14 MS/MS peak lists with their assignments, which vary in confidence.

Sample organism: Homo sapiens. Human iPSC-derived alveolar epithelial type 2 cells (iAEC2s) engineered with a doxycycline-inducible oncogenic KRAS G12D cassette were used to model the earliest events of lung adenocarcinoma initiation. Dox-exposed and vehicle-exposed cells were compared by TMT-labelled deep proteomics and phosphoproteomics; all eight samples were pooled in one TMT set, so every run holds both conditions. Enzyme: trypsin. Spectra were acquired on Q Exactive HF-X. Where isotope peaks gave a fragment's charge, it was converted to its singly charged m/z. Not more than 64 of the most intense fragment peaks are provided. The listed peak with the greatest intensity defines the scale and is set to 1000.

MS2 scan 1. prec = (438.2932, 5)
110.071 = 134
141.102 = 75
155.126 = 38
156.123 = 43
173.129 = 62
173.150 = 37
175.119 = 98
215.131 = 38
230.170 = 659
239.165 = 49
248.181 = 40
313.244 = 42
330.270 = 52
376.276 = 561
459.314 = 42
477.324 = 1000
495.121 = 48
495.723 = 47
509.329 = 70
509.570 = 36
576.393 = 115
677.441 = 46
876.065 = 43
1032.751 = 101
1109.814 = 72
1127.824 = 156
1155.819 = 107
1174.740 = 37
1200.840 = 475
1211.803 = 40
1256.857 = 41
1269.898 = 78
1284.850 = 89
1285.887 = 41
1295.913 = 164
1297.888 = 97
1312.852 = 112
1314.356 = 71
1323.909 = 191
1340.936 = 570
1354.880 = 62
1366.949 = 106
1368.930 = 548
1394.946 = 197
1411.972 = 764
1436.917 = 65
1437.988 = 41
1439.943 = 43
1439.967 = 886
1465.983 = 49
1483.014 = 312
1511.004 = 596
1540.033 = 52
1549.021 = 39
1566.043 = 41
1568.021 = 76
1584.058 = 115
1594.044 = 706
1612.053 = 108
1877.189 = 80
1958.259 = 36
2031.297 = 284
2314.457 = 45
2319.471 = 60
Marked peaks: -
Call: not identified

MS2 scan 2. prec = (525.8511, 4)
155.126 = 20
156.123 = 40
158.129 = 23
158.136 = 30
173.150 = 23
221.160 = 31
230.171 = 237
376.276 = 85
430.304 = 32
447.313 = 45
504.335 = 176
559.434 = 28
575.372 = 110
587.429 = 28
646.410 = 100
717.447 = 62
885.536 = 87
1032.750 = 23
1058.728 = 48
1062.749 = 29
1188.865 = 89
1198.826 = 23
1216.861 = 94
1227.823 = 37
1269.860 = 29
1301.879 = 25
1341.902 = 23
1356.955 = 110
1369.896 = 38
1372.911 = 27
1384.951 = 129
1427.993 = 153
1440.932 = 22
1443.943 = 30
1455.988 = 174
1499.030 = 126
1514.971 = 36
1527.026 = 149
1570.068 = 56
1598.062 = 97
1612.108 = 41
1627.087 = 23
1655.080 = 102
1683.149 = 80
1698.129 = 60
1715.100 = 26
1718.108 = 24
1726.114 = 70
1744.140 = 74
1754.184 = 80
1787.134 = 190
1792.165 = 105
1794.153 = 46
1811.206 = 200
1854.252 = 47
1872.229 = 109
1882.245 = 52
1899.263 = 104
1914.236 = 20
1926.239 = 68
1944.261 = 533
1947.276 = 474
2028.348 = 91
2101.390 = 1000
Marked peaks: -
Call: no peptide assigned

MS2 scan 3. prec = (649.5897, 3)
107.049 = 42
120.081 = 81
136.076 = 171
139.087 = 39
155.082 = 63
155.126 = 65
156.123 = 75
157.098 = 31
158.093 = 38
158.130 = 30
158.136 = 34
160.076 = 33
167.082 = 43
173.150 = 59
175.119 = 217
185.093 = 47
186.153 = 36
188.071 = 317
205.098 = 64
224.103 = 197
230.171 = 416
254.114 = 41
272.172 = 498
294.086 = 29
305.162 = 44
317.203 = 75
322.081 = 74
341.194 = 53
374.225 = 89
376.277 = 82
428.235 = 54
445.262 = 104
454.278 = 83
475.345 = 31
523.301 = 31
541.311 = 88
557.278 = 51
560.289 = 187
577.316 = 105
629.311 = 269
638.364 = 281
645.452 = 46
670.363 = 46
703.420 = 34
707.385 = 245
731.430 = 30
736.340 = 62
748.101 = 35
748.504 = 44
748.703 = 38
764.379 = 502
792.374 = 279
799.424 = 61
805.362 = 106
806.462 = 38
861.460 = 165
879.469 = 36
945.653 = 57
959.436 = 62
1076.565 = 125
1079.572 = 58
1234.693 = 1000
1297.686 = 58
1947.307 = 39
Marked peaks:
272.17 y2
230.17 whole tag
638.36 y6-H3PO4
792.37 b5-H3PO4
629.31 b4-H3PO4
175.12 y1
560.29 b3
136.08 immonium Y
805.36 y7-H3PO4
445.26 b2
541.31 y5-H3PO4
454.28 y4-H3PO4
317.20 b1
322.08 internal-PGS[Phospho]
736.34 y6
959.44 y9-H3PO4
428.24 b2-NH3
341.19 y3-H3PO4
158.09 y1-NH3
Call: [TMT6plex]-SQDS[Phospho]YPGS[Phospho]PSLS[Phospho]PR (secure)
Cleavages seen: 6 of 13; Taxon: Homo sapiens

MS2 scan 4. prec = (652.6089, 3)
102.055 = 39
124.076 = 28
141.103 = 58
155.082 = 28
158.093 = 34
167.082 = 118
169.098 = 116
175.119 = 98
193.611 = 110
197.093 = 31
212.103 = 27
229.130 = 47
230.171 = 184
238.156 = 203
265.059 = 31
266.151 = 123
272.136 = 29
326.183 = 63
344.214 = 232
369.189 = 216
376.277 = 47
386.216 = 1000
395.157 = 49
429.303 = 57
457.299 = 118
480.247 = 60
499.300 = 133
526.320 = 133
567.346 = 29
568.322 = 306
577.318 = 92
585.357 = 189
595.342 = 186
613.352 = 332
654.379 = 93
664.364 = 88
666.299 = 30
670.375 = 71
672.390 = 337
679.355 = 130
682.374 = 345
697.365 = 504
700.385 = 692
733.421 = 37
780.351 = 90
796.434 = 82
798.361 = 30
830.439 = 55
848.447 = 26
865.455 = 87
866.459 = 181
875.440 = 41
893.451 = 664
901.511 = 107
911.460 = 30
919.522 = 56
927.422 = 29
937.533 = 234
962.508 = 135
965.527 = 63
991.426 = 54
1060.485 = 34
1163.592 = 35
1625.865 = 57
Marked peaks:
386.22 y4
700.39 b5-H3PO4
697.37 y7-H3PO4
613.35 b4-H3PO4
568.32 y6-H3PO4
344.21 b1
369.19 y4-NH3
230.17 whole tag
526.32 b3-H3PO4
499.30 y5
457.30 b2
193.61 y4²⁺
175.12 y1
780.35 b5-H2O
796.43 y8-H3PO4
429.30 a2
102.06 immonium E
1060.49 y10-H3PO4
158.09 y1-NH3
265.06 internal-PS[Phospho]
798.36 b5
666.30 y6
272.14 y3-NH3
155.08 internal-PG
212.10 internal-PGG
Call: [TMT6plex]-NIS[Phospho]SSPS[Phospho]VES[Phospho]LPGGR (favoured) / [TMT6plex]-NISS[Phospho]SPS[Phospho]VES[Phospho]LPGGR (outside chance) / [TMT6plex]-NISSS[Phospho]PS[Phospho]VES[Phospho]LPGGR (outside chance)
Taxon: Homo sapiens

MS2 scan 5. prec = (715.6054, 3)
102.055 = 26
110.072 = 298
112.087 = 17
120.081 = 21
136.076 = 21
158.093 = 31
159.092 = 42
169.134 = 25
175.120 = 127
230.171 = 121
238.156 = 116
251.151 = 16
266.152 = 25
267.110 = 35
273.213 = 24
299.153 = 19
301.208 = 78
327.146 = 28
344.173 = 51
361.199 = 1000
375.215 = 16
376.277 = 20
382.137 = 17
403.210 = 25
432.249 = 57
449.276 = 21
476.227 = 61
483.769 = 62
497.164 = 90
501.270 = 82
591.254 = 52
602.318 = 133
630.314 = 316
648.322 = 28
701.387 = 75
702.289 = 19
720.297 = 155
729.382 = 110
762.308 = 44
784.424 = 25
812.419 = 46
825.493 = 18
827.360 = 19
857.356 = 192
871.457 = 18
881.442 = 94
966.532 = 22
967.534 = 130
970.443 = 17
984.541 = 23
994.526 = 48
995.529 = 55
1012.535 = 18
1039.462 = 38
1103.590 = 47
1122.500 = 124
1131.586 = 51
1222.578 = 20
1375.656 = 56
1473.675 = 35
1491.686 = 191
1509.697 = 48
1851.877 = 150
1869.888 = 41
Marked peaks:
361.20 y2
630.31 b4-H3PO4
110.07 immonium H
857.36 y6
720.30 y5
175.12 y1
230.17 whole tag
729.38 b5-H3PO4
497.16 internal-HEDD
501.27 b3-H3PO4
301.21 b1
476.23 y3
432.25 b2
591.25 y4
344.17 y2-NH3
159.09 immonium W
1039.46 y8-H3PO4
267.11 internal-HE
158.09 y1-NH3
102.06 immonium E
273.21 a1
827.36 b5
702.29 y5-H2O
970.44 y7
382.14 internal-HED
112.09 immonium R-NH3
251.15 internal-LH
Call: [TMT6plex]-AMS[Phospho]EVT[Phospho]S[Phospho]LHEDDWR (probable)
Cleavages seen: 10 of 13; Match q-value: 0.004; Taxon: Homo sapiens

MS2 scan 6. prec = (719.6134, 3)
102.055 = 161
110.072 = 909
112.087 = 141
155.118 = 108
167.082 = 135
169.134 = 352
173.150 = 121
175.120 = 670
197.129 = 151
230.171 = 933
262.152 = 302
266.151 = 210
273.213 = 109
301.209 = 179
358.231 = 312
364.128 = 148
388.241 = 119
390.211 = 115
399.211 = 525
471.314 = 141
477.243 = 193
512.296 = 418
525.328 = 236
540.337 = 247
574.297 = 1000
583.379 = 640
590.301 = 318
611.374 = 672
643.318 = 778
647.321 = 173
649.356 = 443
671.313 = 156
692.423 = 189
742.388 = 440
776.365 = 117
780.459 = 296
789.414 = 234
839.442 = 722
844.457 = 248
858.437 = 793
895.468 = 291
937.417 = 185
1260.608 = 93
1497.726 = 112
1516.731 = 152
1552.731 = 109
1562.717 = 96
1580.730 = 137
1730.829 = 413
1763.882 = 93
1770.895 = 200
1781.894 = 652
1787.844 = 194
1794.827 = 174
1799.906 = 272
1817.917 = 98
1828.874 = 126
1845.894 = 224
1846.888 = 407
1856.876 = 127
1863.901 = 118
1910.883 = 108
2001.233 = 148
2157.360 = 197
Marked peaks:
230.17 whole tag
110.07 immonium H
611.37 b4-H3PO4
175.12 y1
399.21 y3
649.36 y5
512.30 y4
358.23 b1
262.15 y2
540.34 b3-H3PO4
789.41 y7-H3PO4
112.09 immonium R-NH3
471.31 b2
Call: [TMT6plex]-QLS[Phospho]AM[Oxidation]SC[Carbamidomethyl]S[Phospho]S[Phospho]AHLHSR (uncertain) / [TMT6plex]-QLS[Phospho]AM[Oxidation]S[Phospho]C[Carbamidomethyl]SS[Phospho]AHLHSR (outside chance)
Taxon: Homo sapiens

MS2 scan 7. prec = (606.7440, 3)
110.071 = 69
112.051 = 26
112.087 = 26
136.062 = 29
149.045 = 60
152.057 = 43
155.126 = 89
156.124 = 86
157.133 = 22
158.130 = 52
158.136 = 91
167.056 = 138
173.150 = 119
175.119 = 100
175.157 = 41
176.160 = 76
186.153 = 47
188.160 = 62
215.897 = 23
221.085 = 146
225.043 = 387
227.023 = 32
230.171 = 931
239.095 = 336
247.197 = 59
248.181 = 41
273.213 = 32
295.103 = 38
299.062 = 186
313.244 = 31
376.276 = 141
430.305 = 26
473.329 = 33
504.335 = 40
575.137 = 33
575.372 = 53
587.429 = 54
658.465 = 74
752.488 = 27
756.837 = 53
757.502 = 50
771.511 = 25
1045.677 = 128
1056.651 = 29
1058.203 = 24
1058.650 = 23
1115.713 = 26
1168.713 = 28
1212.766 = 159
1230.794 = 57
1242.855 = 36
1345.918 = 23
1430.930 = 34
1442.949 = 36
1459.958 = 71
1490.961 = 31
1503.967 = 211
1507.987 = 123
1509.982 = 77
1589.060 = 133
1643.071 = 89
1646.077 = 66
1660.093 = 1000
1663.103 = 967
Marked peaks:
230.17 whole tag
376.28 y1
658.47 b2
1230.79 y7
587.43 b1
575.37 y3
504.34 y2
1242.86 b5
Call: [TMT6plex]-K[TMT6plex]AINK[TMT6plex]AQK[TMT6plex] as its M+1 isotope (favoured)

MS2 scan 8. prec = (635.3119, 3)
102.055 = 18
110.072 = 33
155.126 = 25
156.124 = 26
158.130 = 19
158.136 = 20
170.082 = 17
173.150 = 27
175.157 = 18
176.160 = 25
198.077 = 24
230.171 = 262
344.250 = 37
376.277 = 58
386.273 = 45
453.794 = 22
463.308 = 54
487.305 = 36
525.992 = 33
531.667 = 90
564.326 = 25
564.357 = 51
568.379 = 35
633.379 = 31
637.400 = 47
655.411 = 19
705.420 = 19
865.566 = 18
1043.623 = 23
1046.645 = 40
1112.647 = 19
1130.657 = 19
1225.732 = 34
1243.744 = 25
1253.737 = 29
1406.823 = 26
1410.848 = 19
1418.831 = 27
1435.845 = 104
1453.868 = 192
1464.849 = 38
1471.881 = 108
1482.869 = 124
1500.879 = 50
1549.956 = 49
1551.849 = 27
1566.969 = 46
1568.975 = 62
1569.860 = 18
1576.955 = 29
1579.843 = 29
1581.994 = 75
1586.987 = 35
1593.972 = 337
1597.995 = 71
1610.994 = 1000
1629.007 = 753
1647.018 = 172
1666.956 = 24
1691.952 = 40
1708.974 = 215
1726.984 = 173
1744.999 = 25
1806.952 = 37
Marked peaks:
230.17 whole tag
376.28 y1
463.31 y2
564.36 y3
386.27 b1
487.31 y7-H3PO4²⁺
568.38 b3-H3PO4
633.38 y4-H3PO4
Call: [TMT6plex]-RLS[Phospho]S[Phospho]LRAS[Phospho]TSK[TMT6plex] (favoured)

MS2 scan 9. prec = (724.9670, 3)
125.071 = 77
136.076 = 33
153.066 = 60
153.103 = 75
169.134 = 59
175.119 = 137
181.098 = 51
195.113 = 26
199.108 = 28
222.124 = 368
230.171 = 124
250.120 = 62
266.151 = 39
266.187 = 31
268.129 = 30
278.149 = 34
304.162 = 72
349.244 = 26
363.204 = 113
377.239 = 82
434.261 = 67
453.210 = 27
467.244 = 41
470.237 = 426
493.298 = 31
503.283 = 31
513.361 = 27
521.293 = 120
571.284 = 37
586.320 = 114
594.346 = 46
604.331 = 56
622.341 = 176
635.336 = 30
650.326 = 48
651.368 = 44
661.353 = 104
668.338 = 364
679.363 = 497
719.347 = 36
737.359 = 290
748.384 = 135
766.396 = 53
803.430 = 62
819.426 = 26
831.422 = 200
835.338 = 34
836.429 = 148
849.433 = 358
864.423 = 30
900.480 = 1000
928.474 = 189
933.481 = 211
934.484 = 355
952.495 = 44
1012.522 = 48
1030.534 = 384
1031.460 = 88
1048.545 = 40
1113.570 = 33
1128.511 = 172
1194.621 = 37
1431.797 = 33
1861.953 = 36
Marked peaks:
679.36 b5
470.24 y4-H3PO4
668.34 y6-H3PO4
849.43 b7-H3PO4
622.34 b4
1128.51 y10-H3PO4
175.12 y1
748.38 b6-H2O
230.17 whole tag
521.29 b3
661.35 b5-H2O
1031.46 y9-H3PO4
377.24 b1
304.16 y2
434.26 b2
604.33 b4-H2O
766.40 b6
594.35 a4
651.37 a5
571.28 y5-H3PO4
835.34 y7-H3PO4
493.30 a3
503.28 b3-H2O
349.24 a1
Call: [TMT6plex]-FGSTGST[Phospho]PPVS[Phospho]PTPS[Phospho]ER (probable)
Cleavages seen: 8 of 16; Taxon: Homo sapiens

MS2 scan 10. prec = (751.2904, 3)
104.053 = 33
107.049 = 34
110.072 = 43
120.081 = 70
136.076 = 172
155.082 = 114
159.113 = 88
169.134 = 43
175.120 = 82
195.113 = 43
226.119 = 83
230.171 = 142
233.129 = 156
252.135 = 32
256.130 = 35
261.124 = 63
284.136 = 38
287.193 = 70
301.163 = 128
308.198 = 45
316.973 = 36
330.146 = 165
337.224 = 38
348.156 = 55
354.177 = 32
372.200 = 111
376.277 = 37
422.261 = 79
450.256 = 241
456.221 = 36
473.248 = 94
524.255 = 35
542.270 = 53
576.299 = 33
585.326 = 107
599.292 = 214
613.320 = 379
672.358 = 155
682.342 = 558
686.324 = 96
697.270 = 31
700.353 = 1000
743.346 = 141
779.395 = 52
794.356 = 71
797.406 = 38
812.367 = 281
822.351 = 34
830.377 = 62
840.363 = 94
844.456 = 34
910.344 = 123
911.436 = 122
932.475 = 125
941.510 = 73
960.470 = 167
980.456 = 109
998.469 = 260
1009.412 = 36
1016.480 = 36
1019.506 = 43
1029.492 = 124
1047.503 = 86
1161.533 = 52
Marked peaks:
700.35 b4
682.34 b4-H2O
613.32 b3
450.26 b2
136.08 immonium Y
960.47 b6
330.15 internal-YSP-H2O
233.13 internal-PY-CO
672.36 a4
230.17 whole tag
301.16 y3-H3PO4
932.48 a6
1029.49 b7-H2O
372.20 y4-H3PO4
585.33 a3
473.25 y5-H3PO4
1047.50 b7
175.12 y1
422.26 a2
287.19 b1
261.12 internal-PY
348.16 internal-YSP
779.40 b5-H2O
1019.51 a7
797.41 b5
697.27 y7-H3PO4
Call: [TMT6plex]-GYYSPYSVS[Phospho]GSGS[Phospho]TAGS[Phospho]R (uncertain) / [TMT6plex]-GYYSPYSVSGS[Phospho]GS[Phospho]TAGS[Phospho]R (outside chance) / [TMT6plex]-GYYSPYSVS[Phospho]GS[Phospho]GSTAGS[Phospho]R (outside chance)
Taxon: Homo sapiens

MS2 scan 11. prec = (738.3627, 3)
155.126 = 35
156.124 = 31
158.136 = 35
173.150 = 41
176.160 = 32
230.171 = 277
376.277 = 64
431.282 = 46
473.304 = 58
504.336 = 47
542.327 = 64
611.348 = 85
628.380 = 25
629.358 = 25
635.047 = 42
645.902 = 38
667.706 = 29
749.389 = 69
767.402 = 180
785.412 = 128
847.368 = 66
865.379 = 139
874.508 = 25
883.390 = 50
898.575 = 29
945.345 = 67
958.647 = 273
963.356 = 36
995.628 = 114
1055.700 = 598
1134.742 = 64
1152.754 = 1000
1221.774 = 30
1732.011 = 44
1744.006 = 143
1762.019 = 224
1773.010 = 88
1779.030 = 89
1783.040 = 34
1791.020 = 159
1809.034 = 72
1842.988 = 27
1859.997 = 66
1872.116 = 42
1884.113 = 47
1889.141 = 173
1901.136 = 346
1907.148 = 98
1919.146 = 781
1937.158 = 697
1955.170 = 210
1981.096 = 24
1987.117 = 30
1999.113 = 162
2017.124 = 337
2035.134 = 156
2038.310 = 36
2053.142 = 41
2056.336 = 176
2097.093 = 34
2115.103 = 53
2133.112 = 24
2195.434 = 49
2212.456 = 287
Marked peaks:
1152.75 y6
1055.70 y5
230.17 whole tag
958.65 y4
376.28 y1
542.33 b3-H3PO4
473.30 b2
504.34 y2
963.36 b6-H3PO4
1221.77 y7-H3PO4
629.36 b4-H3PO4
Call: [TMT6plex]-SRS[Phospho]SS[Phospho]S[Phospho]PPPK[TMT6plex]QK[TMT6plex] (favoured) / [TMT6plex]-SRSS[Phospho]S[Phospho]S[Phospho]PPPK[TMT6plex]QK[TMT6plex] (outside chance) / [TMT6plex]-S[Phospho]RSSS[Phospho]S[Phospho]PPPK[TMT6plex]QK[TMT6plex] (outside chance)
Taxon: Homo sapiens

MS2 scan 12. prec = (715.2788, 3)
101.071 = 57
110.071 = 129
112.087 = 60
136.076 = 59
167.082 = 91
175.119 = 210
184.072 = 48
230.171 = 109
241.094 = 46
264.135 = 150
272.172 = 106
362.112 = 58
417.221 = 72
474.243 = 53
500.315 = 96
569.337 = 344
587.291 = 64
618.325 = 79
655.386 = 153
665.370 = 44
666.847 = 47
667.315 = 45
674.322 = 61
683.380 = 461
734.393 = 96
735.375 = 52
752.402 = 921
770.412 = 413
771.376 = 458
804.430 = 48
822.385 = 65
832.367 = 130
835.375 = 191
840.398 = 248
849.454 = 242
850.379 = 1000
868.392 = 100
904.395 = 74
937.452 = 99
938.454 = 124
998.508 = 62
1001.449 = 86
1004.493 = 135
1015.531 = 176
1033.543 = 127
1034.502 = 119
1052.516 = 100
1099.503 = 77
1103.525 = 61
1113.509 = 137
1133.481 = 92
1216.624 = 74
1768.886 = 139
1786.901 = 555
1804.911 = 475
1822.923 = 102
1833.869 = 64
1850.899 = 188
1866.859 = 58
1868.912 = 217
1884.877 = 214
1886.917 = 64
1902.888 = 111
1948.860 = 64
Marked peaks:
850.38 b5-H3PO4
683.38 b4-H3PO4
771.38 y7-CH4SO
569.34 b3-H3PO4
175.12 y1
835.38 y7
230.17 whole tag
500.32 b2
1001.45 y9-H3PO4
904.40 y8-H3PO4
417.22 y3
587.29 y5-CH4SO
674.32 y6-CH4SO
112.09 immonium R-NH3
362.11 internal-S[Phospho]PP
101.07 immonium Q
667.32 b3
Call: [TMT6plex]-RNS[Phospho]NS[Phospho]PPS[Phospho]PSSM[Oxidation]NQR (favoured)

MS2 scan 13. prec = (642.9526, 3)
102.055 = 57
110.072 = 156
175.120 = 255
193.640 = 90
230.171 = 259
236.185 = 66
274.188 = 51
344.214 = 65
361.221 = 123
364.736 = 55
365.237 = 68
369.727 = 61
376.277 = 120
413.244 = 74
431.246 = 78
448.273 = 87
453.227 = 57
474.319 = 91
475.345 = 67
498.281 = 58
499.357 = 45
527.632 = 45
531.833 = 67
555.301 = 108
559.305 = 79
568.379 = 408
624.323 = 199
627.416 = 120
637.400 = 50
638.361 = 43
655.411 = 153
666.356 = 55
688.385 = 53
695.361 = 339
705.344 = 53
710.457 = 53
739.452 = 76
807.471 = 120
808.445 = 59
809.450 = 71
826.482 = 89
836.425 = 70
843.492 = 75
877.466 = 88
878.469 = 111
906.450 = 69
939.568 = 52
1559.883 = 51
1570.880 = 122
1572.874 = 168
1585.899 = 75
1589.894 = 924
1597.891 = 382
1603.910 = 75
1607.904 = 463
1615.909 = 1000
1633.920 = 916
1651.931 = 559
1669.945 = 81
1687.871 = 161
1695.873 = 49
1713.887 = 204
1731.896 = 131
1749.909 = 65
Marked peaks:
568.38 b3-H3PO4
695.36 y7-H3PO4
230.17 whole tag
175.12 y1
624.32 y6-H3PO4
110.07 immonium H
655.41 b4-H3PO4
361.22 y3
555.30 y5
193.64 b1²⁺
836.43 b5-H3PO4
808.45 y8-H3PO4
498.28 y4
666.36 b3
274.19 y2
499.36 b2
638.36 a3
Call: [TMT6plex]-RLS[Phospho]ST[Phospho]SLAS[Phospho]GHSVR (uncertain) / [TMT6plex]-RLS[Phospho]STS[Phospho]LAS[Phospho]GHSVR (uncertain) / [TMT6plex]-RLSS[Phospho]T[Phospho]SLAS[Phospho]GHSVR (outside chance)
Taxon: Homo sapiens

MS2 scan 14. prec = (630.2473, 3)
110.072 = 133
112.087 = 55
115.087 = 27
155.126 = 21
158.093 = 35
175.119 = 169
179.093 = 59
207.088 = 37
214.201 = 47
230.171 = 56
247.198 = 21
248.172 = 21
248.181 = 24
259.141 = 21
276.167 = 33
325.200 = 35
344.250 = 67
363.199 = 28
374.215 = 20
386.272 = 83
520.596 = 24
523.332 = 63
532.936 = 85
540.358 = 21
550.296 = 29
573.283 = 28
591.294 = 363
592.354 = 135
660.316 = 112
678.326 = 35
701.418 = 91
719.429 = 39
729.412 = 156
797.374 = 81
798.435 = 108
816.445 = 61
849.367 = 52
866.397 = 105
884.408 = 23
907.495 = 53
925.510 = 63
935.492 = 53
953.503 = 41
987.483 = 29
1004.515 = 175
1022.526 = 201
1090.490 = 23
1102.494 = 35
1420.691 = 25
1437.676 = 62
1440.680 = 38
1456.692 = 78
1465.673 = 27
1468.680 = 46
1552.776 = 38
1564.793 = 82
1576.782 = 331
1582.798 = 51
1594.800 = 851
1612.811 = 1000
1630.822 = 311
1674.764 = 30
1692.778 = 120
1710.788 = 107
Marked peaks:
591.29 y5
175.12 y1
729.41 b4-H3PO4
592.35 b3-H3PO4
110.07 immonium H
660.32 y6-H3PO4
386.27 b1
797.37 y7-H3PO4
523.33 b2
230.17 whole tag
112.09 immonium R-NH3
158.09 y1-NH3
276.17 y2
573.28 y5-H2O
363.20 y3
259.14 y2-NH3
Call: [TMT6plex]-RHS[Phospho]HS[Phospho]HS[Phospho]PMSTR (uncertain)